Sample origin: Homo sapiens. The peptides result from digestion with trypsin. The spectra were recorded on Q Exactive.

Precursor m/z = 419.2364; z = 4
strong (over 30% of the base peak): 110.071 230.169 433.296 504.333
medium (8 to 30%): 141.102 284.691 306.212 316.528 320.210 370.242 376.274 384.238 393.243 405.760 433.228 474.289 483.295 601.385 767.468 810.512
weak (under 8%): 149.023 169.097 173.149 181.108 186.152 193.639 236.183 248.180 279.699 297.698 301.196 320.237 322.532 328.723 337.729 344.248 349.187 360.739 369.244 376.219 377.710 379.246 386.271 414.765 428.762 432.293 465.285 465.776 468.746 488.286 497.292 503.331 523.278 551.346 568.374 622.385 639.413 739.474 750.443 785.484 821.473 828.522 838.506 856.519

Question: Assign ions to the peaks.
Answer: 376.274 y1 | 433.296 y2 | 504.333 y3 | 601.385 y4 | 301.196 y4^2 | 386.271 b1 | 193.639 b1^2 | 433.228 b5^2 | 468.746 b6^2 | 568.374 b3-H3PO4 | 284.691 b3-H3PO4^2 | 639.413 b4-H3PO4 | 320.210 b4-H3PO4^2 | 767.468 b5-H3PO4 | 384.238 b5-H3PO4^2 | 838.506 b6-H3PO4 | 488.286 b7-H3PO4^2 | 141.102 int(PA-CO) | 169.097 int(PA) | 110.071 H immonium | 230.169 tag ion

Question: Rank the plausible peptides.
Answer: [+229.1629]-RLS[+79.9663]AQAHPAGK[+229.1629]
Match confidence: high, 99%